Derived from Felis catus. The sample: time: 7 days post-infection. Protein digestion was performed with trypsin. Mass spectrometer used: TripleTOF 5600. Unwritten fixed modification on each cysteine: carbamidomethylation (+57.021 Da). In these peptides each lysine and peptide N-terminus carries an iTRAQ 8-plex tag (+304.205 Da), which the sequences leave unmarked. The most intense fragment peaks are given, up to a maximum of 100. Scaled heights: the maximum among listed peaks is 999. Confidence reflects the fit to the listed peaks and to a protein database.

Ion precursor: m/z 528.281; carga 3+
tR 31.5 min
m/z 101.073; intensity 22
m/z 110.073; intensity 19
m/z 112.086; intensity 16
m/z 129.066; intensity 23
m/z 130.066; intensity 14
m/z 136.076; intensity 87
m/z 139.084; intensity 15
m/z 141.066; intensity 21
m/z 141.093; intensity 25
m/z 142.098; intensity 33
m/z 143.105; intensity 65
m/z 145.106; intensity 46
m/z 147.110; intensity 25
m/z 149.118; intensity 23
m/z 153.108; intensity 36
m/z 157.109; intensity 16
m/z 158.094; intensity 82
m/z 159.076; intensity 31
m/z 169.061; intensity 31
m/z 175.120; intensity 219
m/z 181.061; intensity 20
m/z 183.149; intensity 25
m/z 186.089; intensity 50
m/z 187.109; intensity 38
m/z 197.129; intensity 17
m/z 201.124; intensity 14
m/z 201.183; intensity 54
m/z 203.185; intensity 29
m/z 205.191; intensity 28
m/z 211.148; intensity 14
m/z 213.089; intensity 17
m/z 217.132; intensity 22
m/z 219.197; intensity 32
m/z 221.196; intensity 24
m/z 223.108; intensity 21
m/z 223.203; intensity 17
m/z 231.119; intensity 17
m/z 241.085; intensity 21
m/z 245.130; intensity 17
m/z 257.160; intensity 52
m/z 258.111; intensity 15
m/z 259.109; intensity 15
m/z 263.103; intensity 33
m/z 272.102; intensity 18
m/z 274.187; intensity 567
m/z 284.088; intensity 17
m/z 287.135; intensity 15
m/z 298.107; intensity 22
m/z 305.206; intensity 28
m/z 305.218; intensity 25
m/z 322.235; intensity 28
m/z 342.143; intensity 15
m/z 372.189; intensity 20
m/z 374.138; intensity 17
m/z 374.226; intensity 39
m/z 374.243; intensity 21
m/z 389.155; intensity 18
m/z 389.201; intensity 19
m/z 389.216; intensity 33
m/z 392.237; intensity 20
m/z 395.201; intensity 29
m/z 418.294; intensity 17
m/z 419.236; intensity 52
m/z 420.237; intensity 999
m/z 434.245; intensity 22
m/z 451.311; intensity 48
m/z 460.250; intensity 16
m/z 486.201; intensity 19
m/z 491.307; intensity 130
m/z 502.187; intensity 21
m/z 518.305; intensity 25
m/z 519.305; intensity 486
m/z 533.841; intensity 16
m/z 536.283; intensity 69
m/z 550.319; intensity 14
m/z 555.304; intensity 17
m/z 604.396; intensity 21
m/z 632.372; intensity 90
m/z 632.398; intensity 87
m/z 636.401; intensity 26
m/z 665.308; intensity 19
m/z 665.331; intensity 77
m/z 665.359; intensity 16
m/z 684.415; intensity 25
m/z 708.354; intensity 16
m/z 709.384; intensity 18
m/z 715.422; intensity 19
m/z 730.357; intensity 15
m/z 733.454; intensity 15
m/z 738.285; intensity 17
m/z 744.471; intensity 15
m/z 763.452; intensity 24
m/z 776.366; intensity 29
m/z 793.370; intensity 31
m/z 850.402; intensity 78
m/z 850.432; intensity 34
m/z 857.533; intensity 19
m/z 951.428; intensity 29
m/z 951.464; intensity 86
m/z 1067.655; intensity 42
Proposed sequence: DVLTGQEFDVR
Estimated confidence: 99%
Mods: only the fixed ones; Calculated mass: 1581.8305 Da; Share of listed intensity explained: 63%; Cleavages seen: 10 of 10; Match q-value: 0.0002; From protein: Glycerol-3-phosphate dehydrogenase, mitochondrial (GPD2, A0ABI7ZWU8); Taxon: Felis catus; Measured neutral mass: 1581.821 Da
Peak identities: 112.086 [R-NH3 immonium], 141.066 [internal TG-H2O], 157.109 [y(1)-H2O], 158.094 [y(1)-NH3], 159.076 [internal TG], 175.120 [y(1)], 186.089 [internal GQ], 257.160 [y(2)-NH3], 258.111 [internal QE], 263.103 [internal FD], 274.187 [y(2)], 287.135 [internal TGQ], 372.189 [y(3)-NH3], 389.216 [y(3)], 420.237 [b(1)], 491.307 [a(2)], 519.305 [b(2)], 536.283 [y(4)], 604.396 [a(3)], 632.398 [b(3)], 665.331 [y(5)], 715.422 [b(4)-H2O], 733.454 [b(4)], 776.366 [y(6)-NH3], 793.370 [y(6)], 850.402 [y(7)], 951.464 [y(8)]